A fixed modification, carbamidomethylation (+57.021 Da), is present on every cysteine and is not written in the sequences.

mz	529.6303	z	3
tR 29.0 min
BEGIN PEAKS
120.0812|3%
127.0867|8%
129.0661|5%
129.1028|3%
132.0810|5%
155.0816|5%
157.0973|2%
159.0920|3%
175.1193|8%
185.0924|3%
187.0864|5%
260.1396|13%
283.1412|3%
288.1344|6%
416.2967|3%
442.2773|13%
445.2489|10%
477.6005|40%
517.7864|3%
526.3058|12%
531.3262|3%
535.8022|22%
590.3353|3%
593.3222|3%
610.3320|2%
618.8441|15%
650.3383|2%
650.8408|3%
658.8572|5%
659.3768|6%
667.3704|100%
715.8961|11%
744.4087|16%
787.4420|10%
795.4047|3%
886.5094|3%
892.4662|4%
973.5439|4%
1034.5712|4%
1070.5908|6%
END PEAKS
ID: VGPPGQPGLRGEPGIR
Confidence in the match: 99%
Calculated monoisotopic mass: 1585.8689 Da
Error: +0.1 ppm
Matched intensity: 71%
Species: Homo sapiens
Neutral mass: 1585.869 Da
Peaks accounted for: 127.09 is int(GP-CO) | 129.10 is a(2) | 155.08 is int(GP) | 157.10 is b(2) | 175.12 is y(1) | 283.14 is int(PGQ) | 442.28 is y(4) | 445.25 is y(13) 3+ | 477.60 is y(14) 3+ | 517.79 is y(10)-NH3 2+ | 526.31 is y(10) 2+ | 590.34 is y(11) 2+ | 610.33 is y(6)-H2O | 618.84 is y(12) 2+ | 650.34 is b(14) 2+ | 650.84 is b(14) 2+ isotope | 658.86 is y(13)-NH3 2+ | 667.37 is y(13) 2+ | 715.90 is y(14) 2+ | 744.41 is y(15) 2+ | 1034.57 is y(10)-NH3

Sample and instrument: The sample was prepared from Homo sapiens. The peptides result from digestion with trypsin. Fragmentation type: HCD.